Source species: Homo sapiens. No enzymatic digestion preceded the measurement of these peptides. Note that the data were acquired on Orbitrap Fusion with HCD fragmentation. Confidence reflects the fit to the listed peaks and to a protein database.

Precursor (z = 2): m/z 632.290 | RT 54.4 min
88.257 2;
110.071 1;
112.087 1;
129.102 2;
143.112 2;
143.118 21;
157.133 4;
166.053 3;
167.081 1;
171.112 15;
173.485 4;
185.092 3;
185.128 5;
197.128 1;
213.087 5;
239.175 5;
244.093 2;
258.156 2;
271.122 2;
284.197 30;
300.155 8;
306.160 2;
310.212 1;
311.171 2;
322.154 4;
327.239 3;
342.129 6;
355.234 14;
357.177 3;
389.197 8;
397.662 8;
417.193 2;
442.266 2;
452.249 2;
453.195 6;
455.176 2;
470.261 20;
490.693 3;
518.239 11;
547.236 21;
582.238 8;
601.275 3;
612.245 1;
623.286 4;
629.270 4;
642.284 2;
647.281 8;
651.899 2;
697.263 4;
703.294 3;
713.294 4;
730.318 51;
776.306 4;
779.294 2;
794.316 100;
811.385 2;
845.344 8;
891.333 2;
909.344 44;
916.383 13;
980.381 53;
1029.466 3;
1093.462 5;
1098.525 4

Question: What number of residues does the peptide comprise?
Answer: Length: 11 residues.

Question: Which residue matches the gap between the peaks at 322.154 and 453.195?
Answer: gap=131.041; residue=methionine (M); residue mass=131.040

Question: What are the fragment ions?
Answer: 166.053 = y1, 322.154 = y2, 453.195 = y3, 582.238 = y4, 697.263 = y5, 794.316 = y6, 397.662 = y6++, 909.344 = y7, 455.176 = y7++, 980.381 = y8, 490.693 = y8++, 1093.462 = y9, 547.236 = y9++, 171.112 = b2, 284.197 = b3, 355.234 = b4, 470.261 = b5, 811.385 = b8, 1098.525 = b10, 258.156 = y2-CH4SO, 389.197 = y3-CH4SO, 518.239 = y4-CH4SO, 730.318 = y6-CH4SO, 776.306 = y6-H2O, 845.344 = y7-CH4SO, 891.333 = y7-H2O, 916.383 = y8-CH4SO, 1029.466 = y9-CH4SO, 452.249 = b5-H2O, 143.118 = a2, 327.239 = a4, 442.266 = a5, 623.286 = precursor-H2O++, 157.133 = int IA-CO, 185.092 = int DP-CO, 185.128 = int IA, 213.087 = int DP, 300.155 = int IAD, 342.129 = int PDE, 417.193 = int EMR, 629.270 = int PDEMR, 112.087 = immonium R-NH3

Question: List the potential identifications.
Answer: GLIADPDEMRM(ox) - 99%

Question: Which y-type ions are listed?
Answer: y1, y2, y3, y4, y5, y6, y7, y8 and y9.

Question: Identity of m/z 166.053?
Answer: Peak at m/z 166.053, assigned y1: the last residue (M), charge 1+.

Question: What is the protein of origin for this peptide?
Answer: Protein fem-1 homolog C (FEM1C, Q96JP0), residues 310 to 320.

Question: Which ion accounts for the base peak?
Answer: m/z 794.316 is due to y6, that is, the last 6 residues (PDEMRM), charge 1+.